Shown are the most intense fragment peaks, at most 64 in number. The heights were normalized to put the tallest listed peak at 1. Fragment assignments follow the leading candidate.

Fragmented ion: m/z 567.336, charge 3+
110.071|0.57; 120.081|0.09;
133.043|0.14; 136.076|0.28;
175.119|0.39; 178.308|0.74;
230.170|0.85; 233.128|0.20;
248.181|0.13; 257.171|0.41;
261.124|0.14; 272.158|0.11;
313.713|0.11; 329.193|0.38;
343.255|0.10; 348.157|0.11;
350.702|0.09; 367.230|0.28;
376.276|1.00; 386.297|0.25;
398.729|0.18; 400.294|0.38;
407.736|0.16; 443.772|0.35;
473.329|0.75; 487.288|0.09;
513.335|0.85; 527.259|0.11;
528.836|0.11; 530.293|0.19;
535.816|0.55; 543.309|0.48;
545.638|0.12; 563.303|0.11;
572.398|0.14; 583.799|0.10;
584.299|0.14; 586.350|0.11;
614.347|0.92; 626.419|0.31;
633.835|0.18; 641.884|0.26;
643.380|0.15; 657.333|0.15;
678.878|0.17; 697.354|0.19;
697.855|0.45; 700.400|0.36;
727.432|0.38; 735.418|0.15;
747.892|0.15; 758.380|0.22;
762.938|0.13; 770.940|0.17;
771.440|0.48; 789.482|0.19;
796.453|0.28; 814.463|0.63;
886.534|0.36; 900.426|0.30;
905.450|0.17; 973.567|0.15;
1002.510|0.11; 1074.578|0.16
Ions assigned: y1 376.276 | y2 513.335 | y2^2+ 257.171 | y3 626.419 | y3^2+ 313.713 | y4 789.482 | y5 886.534 | y5^2+ 443.772 | y6 973.567 | y6^2+ 487.288 | y9^2+ 643.380 | b4 543.309 | b5 614.347 | b6 727.432 | b7 814.463 | b9 1074.578 | b7-18 796.453 | a5 586.350 | int PY-28 233.128 | int PY 261.124 | int ALS 272.158 | int SPY 348.157 | H immonium 110.071 | Y immonium 136.076 | whole tag 230.170
Top candidate: [TMT6plex]-GAGQALSPYLHK[TMT6plex] (near certain, 99%)
Chemical formula: C72[13C]8H128N18[15N]2O20; Matched intensity: 50%; Bond coverage: 9 of 11; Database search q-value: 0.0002; Observed mass: 1698.986 Da; Order taken from the database: G1-G3
Probable co-eluting peptide: [TMT6plex]-HYLGPFTNVDGPR (3+, m/z 567.97): y1 175.119 | y3 329.193 | b2 530.293 | y6 657.333 | b4 700.400 | y7 758.380 | y8 905.450

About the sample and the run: Organism(s): Arabidopsis thaliana. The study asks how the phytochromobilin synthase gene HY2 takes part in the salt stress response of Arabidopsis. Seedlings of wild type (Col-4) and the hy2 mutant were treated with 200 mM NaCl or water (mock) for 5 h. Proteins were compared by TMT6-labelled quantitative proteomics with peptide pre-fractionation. The proteins underwent trypsin digestion. Run on Orbitrap Fusion Lumos, fragmented with HCD.